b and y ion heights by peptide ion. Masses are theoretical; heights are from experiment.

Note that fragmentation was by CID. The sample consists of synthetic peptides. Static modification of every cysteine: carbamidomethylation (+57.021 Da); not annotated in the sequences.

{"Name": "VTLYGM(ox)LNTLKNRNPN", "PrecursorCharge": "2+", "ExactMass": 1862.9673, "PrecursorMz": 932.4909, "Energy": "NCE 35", "peak_mz": [1387.7111,1183.6542,1070.5702,956.5272,908.4546,882.9567,866.4642,855.4796,832.4329,817.9378,775.8908,760.9163,742.3954,614.3005,500.2576], "i": [15.4,7.7,23.1,15.4,7.7,15.4,38.5,15.4,23.1,100.0,15.4,15.4,30.8,30.8,15.4], "assignment": ["y12","y10","y9","y8","b8","y15++","b15++","y7","y14++","b14++","y13++","b13++","y6","y5","y4"]}

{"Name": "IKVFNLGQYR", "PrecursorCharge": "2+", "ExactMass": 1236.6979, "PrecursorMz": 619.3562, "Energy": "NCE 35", "peak_mz": [1063.5935,996.5261,900.5302,897.4577,772.4716,750.3893,715.4501,636.3464,602.3661,562.8142,523.2623,488.3231,466.2408,375.6983,341.2547,338.1823,242.1863], "i": [3.0,100.0,4.0,67.0,1.0,26.0,10.0,13.0,12.0,42.0,31.0,6.0,3.0,2.0,12.0,6.0,15.0], "assignment": ["b9","y8","b8","y7","b7","y6","b6","y5","b5","y9++","y4","b4","y3","y6++","b3","y2","b2"]}

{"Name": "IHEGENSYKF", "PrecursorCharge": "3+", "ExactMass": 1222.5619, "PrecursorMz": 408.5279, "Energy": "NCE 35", "peak_mz": [930.3952,767.3318,680.2998,658.3195,566.2569,555.7462,544.2766,529.7487,487.2167,465.7012,457.2445,437.2143,394.1847,384.1696,380.1928,340.6536,329.6634,294.1812,283.6321,272.6419,251.1503,229.1259,166.0863], "i": [4.0,1.0,18.0,9.0,70.0,1.0,56.0,27.0,4.0,1.0,100.0,8.0,2.0,59.0,6.0,70.0,55.0,17.0,63.0,19.0,31.0,3.0,36.0], "assignment": ["b8","b7","b6","y5","b5","y9++","y4","b9++","y8++","b8++","y3","b4","y6++","b7++","b3","b6++","y5++","y2","b5++","y4++","b2","y3++","y1"]}

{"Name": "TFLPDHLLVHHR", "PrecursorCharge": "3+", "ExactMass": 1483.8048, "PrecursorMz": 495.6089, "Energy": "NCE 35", "peak_mz": [692.3859,655.8538,618.8516,562.3096,548.3052,513.7832,469.2607,456.2697,449.2368,412.7187,362.2074,331.1983,312.1779,249.1234], "i": [3.0,1.0,100.0,94.0,1.0,2.0,2.0,6.0,2.0,17.0,9.0,5.0,2.0,24.0], "assignment": ["y11++","b11++","y10++","y9++","y4","y8++","b8++","y7++","y3","b7++","b3","y5++","y2","b2"]}

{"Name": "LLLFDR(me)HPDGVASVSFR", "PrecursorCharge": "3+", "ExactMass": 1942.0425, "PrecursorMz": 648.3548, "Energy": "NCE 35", "peak_mz": [1171.5854,1034.5265,937.4738,915.4865,909.5305,884.9727,858.9445,822.4468,811.4385,802.4024,772.4716,767.9225,765.4254,728.8682,718.3882,674.8723,671.3547,666.3569,639.3537,602.3548,595.3198,589.8195,586.2964,561.3087,517.7669,508.2878,503.7953,487.3279,455.2689,411.7271,409.2194,340.2595,333.6821,322.1874,227.1754], "i": [1.0,9.0,7.0,11.0,53.0,2.0,100.0,33.0,4.0,54.0,4.0,2.0,5.0,18.0,3.0,8.0,38.0,44.0,42.0,13.0,23.0,10.0,6.0,30.0,57.0,9.0,3.0,2.0,9.0,1.0,5.0,3.0,1.0,1.0,11.0], "assignment": ["y11","y10","y9","y16++","b7","b16++","y15++","y8","b15++","y14++","b6","b14++","y7","y13++","b13++","b12++","y12++","y6","b11++","b5","y5","b10++","y11++","b9++","y10++","y4","b8++","b4","b7++","y8++","y3","b3","y6++","y2","b2"]}

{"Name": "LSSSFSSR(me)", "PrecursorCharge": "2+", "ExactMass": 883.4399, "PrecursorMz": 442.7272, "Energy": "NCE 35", "peak_mz": [771.3632,684.3311,609.2878,597.2991,522.2559,510.2671,386.1852,375.1874,363.1987,342.6692,288.1554,276.1666,201.1234,189.1346], "i": [15.0,100.0,1.0,17.0,9.0,27.0,2.0,9.0,28.0,7.0,2.0,6.0,34.0,3.0], "assignment": ["y7","y6","b6","y5","b5","y4","y7++","b4","y3","y6++","b3","y2","b2","y1"]}

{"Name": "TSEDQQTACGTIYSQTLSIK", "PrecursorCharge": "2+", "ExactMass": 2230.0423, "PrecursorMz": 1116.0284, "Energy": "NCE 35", "peak_mz": [1884.8280,1670.6963,1542.6377,1455.6056,1441.7356,1370.6985,1292.5424,1210.6677,1179.4583,1153.6464,1078.4105,1065.5046,1052.5986,1021.9886,1021.3891,957.4673,939.5146,899.9538,861.3585,790.3214,776.4512,721.3714,689.2737,605.8375,561.2151,460.3130,433.1565,347.2289], "i": [2.0,11.0,32.0,7.0,45.0,79.0,12.0,61.0,5.0,13.0,4.0,1.0,37.0,22.0,10.0,9.0,100.0,2.0,15.0,8.0,55.0,1.0,19.0,1.0,23.0,8.0,3.0,17.0], "assignment": ["b17","b15","b14","b13","y13","y12","b12","y11","b11","y10","b10","y19++","y9","y18++","b9","y17++","y8","y16++","b8","b7","y7","y13++","b6","y11++","b5","y4","b4","y3"]}

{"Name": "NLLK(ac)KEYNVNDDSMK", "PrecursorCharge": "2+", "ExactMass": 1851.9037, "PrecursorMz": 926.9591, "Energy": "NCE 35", "peak_mz": [1706.8054,1625.7839,1575.7649,1512.6998,1488.7329,1373.7059,1342.5944,1258.6790,1214.4994,1144.6361,1085.4568,1045.5676,931.5247,869.9376,853.9064,813.3956,808.3505,788.3861,768.4614,756.8536,744.8701,709.2821,687.3566,671.8008,639.4188,607.7534,595.2392,572.8217,543.2321,523.2875,511.3239,480.2122,466.2660,461.7004,365.1853,341.2183], "i": [5.0,7.0,3.0,34.0,29.0,37.0,94.0,7.0,100.0,27.0,86.0,17.0,4.0,20.0,4.0,50.0,29.0,7.0,32.0,47.0,9.0,56.0,6.0,4.0,4.0,2.0,23.0,2.0,4.0,2.0,23.0,29.0,4.0,3.0,26.0,20.0], "assignment": ["b14","y13","b13","y12","b12","b11","y11","b10","y10","b9","y9","b8","b7","y14++","b14++","y13++","y7","b13++","b6","y12++","b12++","y6","b11++","y11++","b5","y10++","y5","b9++","y9++","b8++","b4","y4","b7++","y8++","y3","b3"]}

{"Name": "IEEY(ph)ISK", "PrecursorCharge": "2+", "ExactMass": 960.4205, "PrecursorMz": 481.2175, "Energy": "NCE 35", "peak_mz": [848.3438,815.3223,728.2902,719.3011,615.2062,590.2585,424.6755,372.1765,347.2289,243.1339,234.1448], "i": [11.0,3.0,2.0,100.0,3.0,12.0,2.0,4.0,3.0,36.0,3.0], "assignment": ["y6","b6","b5","y5","b4","y4","y6++","b3","y3","b2","y2"]}

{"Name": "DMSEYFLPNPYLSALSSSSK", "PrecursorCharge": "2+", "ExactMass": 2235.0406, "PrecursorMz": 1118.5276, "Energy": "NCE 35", "peak_mz": [1773.9058,1741.8142,1610.8424,1470.6610,1463.7740,1357.5769,1350.6899,1253.6372,1139.5942,1097.4608,983.4179,887.4565,886.3651,879.4782,773.2811,766.3941,679.3621,675.8486,626.2126,608.3250,495.2409], "i": [1.0,2.0,8.0,2.0,20.0,1.0,100.0,3.0,10.0,3.0,1.0,16.0,21.0,3.0,8.0,6.0,2.0,1.0,2.0,3.0,4.0], "assignment": ["y16","b15","y15","b12","y14","b11","y13","y12","y11","b9","b8","y16++","b7","y9","b6","y8","y7","y13++","b5","y6","y5"]}